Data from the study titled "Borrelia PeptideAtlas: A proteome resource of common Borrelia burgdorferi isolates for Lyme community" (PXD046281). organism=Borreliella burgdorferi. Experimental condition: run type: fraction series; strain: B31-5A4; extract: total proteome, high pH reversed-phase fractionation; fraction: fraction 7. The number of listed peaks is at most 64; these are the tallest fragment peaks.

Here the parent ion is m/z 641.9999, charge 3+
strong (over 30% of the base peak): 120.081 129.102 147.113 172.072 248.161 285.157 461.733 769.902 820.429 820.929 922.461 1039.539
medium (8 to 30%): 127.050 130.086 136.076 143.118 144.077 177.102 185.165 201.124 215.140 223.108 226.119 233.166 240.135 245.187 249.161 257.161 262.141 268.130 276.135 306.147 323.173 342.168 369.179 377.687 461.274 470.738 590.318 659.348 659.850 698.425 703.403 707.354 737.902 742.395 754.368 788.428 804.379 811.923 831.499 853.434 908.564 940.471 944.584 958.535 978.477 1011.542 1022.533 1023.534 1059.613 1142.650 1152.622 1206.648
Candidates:
1. NGITGFQM(ox)DIKIENVTK, probability 99%
Modified residues: oxidation on M8; Chemical formula: C83H138N22O28S; Monoisotopic mass: 1922.9772 Da; Intensity explained: 61%; Backbone bonds with an ion: 12 of 16; Residues the ladder does not order: N1-G2, G5-Q7, N14-V15
Assignments: {"immonium F": 120.081, "y1-H2O+": 129.102, "y1-NH3+": 130.086, "a2+": 144.077, "y1+": 147.113, "b2+": 172.072, "internal VT": 201.124, "internal IT": 215.140, "y2+": 248.161, "y2+ M+1": 249.161, "a3+": 257.161, "b3-NH3+": 268.130, "internal FQ": 276.135, "b3+": 285.157, "internal TGF": 306.147, "b4-NH3+": 369.179, "y4+": 461.274, "y5+": 590.318, "y6+": 703.403, "y13-CH4SO++": 737.902, "y13++": 769.902, "y14-CH4SO++": 788.428, "y14-NH3++": 811.923, "y14++": 820.429, "y14++ M+1": 820.929, "y7+": 831.499, "y8+": 944.584, "y9+": 1059.613, "y10-CH4SO+": 1142.650, "y10+": 1206.648}